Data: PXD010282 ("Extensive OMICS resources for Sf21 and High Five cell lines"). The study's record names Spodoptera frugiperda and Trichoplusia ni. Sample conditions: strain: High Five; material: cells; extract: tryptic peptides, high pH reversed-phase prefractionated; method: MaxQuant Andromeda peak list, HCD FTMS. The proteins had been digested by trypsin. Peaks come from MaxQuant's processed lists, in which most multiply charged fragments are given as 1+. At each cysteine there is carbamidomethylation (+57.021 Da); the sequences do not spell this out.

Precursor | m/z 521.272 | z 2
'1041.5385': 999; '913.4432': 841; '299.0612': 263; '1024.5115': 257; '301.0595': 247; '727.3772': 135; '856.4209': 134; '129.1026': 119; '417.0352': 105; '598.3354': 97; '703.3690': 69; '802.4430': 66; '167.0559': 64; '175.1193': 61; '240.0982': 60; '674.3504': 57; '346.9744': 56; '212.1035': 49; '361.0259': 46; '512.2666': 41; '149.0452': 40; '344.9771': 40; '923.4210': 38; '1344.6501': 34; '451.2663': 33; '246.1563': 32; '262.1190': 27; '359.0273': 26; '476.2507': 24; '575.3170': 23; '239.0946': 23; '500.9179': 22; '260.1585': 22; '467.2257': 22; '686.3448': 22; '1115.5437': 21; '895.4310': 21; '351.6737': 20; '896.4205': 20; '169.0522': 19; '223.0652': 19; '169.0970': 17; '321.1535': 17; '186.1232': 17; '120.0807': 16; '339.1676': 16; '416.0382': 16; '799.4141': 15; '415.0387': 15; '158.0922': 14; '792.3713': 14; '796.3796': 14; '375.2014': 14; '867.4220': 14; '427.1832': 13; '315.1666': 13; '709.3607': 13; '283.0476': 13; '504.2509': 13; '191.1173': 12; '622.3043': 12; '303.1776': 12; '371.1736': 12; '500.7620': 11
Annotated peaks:
* 175.1193 = y1
* 451.2663 = y3
* 598.3354 = y4
* 727.3772 = y5
* 856.4209 = y6
* 913.4432 = y7
* 186.1232 = b2
* 315.1666 = b3
* 867.4220 = b7
* 158.0922 = y1-NH3
* 321.1535 = y2-NH3
* 709.3607 = y5-H2O
* 895.4310 = y7-H2O
* 896.4205 = y7-NH3
* 169.0970 = b2-NH3
* 427.1832 = b4-NH3
* 686.3448 = b6-H2O
* 512.2666 = p-H2O^2
* 1041.5385 = p
* 120.0807 = imm(F)
Shortlist: {"KGEEFLYR": "99%"}
Modified residues: none | Molecular formula: C48H72N12O14 | Monoisotopic mass: 1040.5291 Da | Intensity explained: 55% | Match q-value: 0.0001 | Protein's organism: Trichoplusia ni | Residues the ladder does not order: L6-Y7